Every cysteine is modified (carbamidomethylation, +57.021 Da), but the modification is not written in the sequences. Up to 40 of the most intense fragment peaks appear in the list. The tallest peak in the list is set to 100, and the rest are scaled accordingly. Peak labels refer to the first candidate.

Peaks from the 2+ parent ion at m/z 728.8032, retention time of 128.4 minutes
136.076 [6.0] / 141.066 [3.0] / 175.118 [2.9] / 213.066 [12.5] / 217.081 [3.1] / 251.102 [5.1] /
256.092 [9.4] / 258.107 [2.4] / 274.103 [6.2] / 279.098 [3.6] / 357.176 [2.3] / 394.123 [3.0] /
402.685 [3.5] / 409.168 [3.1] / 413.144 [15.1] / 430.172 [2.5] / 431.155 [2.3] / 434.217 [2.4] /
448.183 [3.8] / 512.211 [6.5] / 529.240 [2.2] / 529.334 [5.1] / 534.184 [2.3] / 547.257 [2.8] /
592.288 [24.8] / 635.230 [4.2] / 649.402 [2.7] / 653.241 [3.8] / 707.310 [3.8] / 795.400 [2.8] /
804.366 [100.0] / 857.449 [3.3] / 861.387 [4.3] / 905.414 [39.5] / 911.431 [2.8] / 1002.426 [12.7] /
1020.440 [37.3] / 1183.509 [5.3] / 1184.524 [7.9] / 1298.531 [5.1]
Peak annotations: [(804.366, "y7"), (905.414, "y8"), (1020.440, "y9"), (592.288, "y5"), (1002.426, "y9-H2O"), (256.092, "b3-H2O"), (274.103, "b3"), (136.076, "imm. Y"), (1183.509, "y10"), (251.102, "int. DY-CO"), (1298.531, "y11"), (635.230, "b6-H2O"), (653.241, "b6"), (707.310, "y6"), (279.098, "int. DY"), (402.685, "y7++"), (217.081, "int. TD"), (141.066, "b2-H2O"), (394.123, "int. DYD"), (175.118, "y1"), (434.217, "y3"), (534.184, "b5-H2O")]
Proposed sequence: GTDYDTPDGTCVR, probability 99%
PTMs: only the fixed ones | Calculated mass: 1455.5936 Da | Mass error: -1.2 ppm | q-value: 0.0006 | Neutral mass: 1455.592 Da | Cleavage: one end was not made by the enzyme | Residues whose order the peaks leave open: G1-T2, G9-T10, C11-V12

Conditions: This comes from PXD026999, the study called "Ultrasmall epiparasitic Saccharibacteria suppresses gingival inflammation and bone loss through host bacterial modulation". The sample was obtained from Schaalia odontolytica. Experimental condition: material: cell wall; medium: brain heart infusion (BHI) broth; time: 24 h growth; extract: mutanolysin-released cell wall proteins. The protease used was trypsin. Instrument = Orbitrap Fusion.